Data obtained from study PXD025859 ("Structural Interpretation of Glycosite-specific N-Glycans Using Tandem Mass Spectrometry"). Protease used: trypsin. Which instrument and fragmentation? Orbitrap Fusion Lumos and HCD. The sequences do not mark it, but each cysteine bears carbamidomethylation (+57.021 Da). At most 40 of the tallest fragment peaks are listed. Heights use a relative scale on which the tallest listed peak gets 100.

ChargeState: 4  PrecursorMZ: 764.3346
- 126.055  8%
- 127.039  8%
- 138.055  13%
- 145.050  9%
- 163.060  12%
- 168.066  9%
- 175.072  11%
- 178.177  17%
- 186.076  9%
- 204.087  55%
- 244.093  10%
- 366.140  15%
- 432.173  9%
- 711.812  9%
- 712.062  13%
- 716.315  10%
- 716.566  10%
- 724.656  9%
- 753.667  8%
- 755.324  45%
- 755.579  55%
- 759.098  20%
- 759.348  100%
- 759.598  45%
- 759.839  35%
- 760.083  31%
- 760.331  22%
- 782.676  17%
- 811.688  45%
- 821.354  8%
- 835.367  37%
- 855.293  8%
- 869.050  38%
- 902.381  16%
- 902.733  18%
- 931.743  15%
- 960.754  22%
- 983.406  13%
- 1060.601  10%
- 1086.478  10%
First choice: SSSSTTASSSPSTVVHSAHSEAADSTEM(+15.99)GDK
Match confidence: high
PTMs: oxidation on M28; Elemental formula: C119H192N36O56S; Calculated mass: 3053.3004 Da; Mass error: +2.9 ppm; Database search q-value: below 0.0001; From protein: MAP kinase-activating death domain protein (Madd, Q80U28); Species: Mus musculus; Stretches of unproven order: P11-K31
Matched peaks:
1086.478 → y21²⁺
724.656 → y21³⁺
753.667 → y22³⁺
782.676 → y23³⁺
811.688 → y24³⁺
835.367 → y25³⁺
869.050 → y26³⁺
902.733 → y27³⁺
960.754 → y29³⁺
175.072 → b2
244.093 → b3-H2O
432.173 → b5-H2O
760.083 → precursor-NH3⁴⁺
760.331 → precursor-NH3⁴⁺ M+1